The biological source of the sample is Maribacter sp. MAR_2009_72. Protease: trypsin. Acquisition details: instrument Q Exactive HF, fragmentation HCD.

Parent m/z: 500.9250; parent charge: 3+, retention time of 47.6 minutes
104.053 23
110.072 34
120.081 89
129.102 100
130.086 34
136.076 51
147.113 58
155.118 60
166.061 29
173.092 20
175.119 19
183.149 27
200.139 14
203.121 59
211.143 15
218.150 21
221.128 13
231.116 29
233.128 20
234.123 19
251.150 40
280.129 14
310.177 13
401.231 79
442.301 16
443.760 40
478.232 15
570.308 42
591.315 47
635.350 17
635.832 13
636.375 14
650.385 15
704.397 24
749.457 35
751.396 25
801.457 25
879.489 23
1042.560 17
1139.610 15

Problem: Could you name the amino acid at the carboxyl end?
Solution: Lysine, written K.

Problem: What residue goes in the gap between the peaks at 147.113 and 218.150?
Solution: A difference of 71.037 is observed; it matches alanine (A), residue mass 71.037.

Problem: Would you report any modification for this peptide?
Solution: No, none.

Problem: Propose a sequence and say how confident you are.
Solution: VMMPYKDGFTLAK
Chance of being right: 0.99

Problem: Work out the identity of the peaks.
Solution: 104.053 = immonium M, 120.081 = immonium F, 129.102 = y1-H2O, 130.086 = y1-NH3, 136.076 = immonium Y, 147.113 = y1, 200.139 = y2-H2O, 203.121 = a2, 218.150 = y2, 231.116 = b2, 310.177 = y6-NH3 2+, 570.308 = y10 2+, 635.832 = y11 2+, 636.375 = y6, 751.396 = y7, 879.489 = y8, 1042.560 = y9, 1139.610 = y10

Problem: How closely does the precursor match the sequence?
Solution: Calculation gives m/z 500.9245, hence an error of +1.0 ppm.